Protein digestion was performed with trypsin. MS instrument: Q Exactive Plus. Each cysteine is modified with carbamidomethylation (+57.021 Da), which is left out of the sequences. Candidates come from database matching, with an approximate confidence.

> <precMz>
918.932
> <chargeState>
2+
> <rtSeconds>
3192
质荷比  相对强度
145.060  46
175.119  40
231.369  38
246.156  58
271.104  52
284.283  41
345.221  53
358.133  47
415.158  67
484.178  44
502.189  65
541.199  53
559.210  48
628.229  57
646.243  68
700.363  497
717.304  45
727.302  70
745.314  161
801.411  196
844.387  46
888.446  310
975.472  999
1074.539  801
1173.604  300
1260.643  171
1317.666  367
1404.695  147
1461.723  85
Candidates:
#1 SGSGSGSGSVVSSTPEEVAR, probability 0.99
Modifications: none
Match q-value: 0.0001
Protein match: Merozoite surface protein 1 (PBANKA_0831000, A0A509ALB2)
Position in protein: 1367-1386
Precursor neutral mass: 1835.849 Da
Peak annotations: [(175.119, "y1+ +R"), (246.156, "y2+ +A"), (345.221, "y3+ +V"), (700.363, "y6+ +PEE"), (801.411, "y7+ +T"), (888.446, "y8+ +S"), (975.472, "y9+ +S"), (1074.539, "y10+ +V"), (1173.604, "y11+ +V"), (1260.643, "y12+ +S"), (1317.666, "y13+ +G"), (1404.695, "y14+ +S"), (1461.723, "y15+ +G"), (145.060, "b2+ +SG"), (271.104, "b4-H2O+"), (358.133, "b5-H2O+"), (415.158, "b6-H2O+"), (502.189, "b7-H2O+"), (559.210, "b8-H2O+"), (646.243, "b9-H2O+"), (745.314, "b10-H2O+"), (844.387, "b11-H2O+")]